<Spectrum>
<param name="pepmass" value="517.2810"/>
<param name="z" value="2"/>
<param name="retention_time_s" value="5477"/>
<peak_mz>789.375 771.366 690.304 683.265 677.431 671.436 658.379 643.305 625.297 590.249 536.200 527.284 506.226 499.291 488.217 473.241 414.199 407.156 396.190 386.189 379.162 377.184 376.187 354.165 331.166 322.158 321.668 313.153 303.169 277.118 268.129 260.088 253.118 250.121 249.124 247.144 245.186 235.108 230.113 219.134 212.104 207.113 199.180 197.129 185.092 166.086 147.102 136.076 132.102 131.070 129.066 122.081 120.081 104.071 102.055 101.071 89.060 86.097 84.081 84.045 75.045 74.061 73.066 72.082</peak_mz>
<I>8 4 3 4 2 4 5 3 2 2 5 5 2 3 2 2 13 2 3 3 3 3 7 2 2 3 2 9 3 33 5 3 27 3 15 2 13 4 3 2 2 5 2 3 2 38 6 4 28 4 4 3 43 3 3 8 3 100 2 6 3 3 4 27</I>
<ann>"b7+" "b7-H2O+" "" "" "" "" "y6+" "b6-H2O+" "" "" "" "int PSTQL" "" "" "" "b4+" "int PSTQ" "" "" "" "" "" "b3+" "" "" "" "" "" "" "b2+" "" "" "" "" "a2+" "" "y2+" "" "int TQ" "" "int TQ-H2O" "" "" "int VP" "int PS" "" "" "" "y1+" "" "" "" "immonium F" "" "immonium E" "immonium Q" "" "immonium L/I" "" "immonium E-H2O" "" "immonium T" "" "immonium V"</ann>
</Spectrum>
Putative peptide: FEVPSTQLL (prob. 99%)
Modified residues: none
Molecular formula: C48H76N10O15
Calculated mass: 1032.5492 Da
Bonds covered: 5 of 8
Protein's organism: Homo sapiens
Order not fixed by the main ion series: F1-E2, S5-Q7

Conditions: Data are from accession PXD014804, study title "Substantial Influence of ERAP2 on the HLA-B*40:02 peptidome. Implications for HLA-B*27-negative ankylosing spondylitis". The sample was taken from Homo sapiens. Sample conditions: strain: HMy2.C1R transfected with HLA-B*40:02; material: B lymphoblastoid cells; extract: HLA class I-bound peptides (W6/32 immunoaffinity, acid elution). A protease was not used on the sample before the peptides were measured. Tandem mass spectra were obtained on Q Exactive by means of HCD fragmentation.